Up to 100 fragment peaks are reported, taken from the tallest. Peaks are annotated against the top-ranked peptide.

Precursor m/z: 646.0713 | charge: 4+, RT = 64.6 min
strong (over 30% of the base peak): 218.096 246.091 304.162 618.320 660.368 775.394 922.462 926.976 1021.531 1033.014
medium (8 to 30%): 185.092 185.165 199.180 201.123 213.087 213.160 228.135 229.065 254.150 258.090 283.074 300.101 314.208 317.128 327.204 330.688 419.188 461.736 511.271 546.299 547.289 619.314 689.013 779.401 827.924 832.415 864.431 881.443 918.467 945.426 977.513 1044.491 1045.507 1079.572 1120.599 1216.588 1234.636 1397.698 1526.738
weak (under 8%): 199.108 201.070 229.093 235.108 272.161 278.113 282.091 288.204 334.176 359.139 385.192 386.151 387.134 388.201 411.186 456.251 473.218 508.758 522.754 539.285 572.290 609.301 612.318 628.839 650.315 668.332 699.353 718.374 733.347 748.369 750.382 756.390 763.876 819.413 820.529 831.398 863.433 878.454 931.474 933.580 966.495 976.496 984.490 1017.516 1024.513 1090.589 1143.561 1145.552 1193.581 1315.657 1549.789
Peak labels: 304.16 y2 +ER, 419.19 y3 +D, 547.29 y4 +K, 660.37 y5 +L, 330.69 y5 2+, 775.39 y6 +D, 388.20 y6 2+, 922.46 y7 +F, 461.74 y7 2+, 1021.53 y8 +V, 511.27 y8 2+, 1120.60 y9 +V, 1234.64 y10 +N, 1397.70 y11 +Y, 699.35 y11 2+, 1526.74 y12 +E, 763.88 y12 2+, 827.92 y13 2+ +K, 878.45 y14 2+ +T, 926.98 y15 2+ +P, 618.32 y15 3+, 984.49 y16 2+ +D, 1033.01 y17 2+ +P, 689.01 y17 3+, 779.40 y20 3+ +ASL, 246.09 b2 +NM, 317.13 b3 +A, 819.41 y13-NH3 2+, 918.47 y15-NH3 2+, 1024.51 y17-NH3 2+, 229.07 b2-NH3, 300.10 b3-NH3, 386.15 b4-H2O, 387.13 b4-NH3, 218.10 a2, 185.09 internal PD-CO, 199.11 internal PT, 201.12 internal SL, 213.09 internal PD, 254.15 internal ASL-H2O, 272.16 internal ASL, 278.11 internal YN, 327.20 internal PTK, 411.19 internal PDPT, 539.29 internal PDPTK, 733.35 internal PTKEYN
Suggested sequence: NMASLPDPTKEYNVVFDLKDER (99%)
Modifications: none | Chemical formula: C113H177N29O38S | Calculated monoisotopic mass: 2580.2530 Da | Precursor mass error: +1.2 ppm | Matched intensity: 70% | Cleavages seen: 18 of 21 | Order taken from the database: N1-M2, S4-L5, E21-R22

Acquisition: The analysed material came from Maribacter sp. MAR_2009_72. The sample: strain: MAR_2009_72 (DSM 29384); material: cells; medium: HaHa_100V with 0.3 g/L casamino acids; treatment: galactose; dose: 2 g/L; time: harvest at OD600 0.25. Digest: trypsin. The mass spectrometer used was Q Exactive HF, with HCD as the fragmentation method.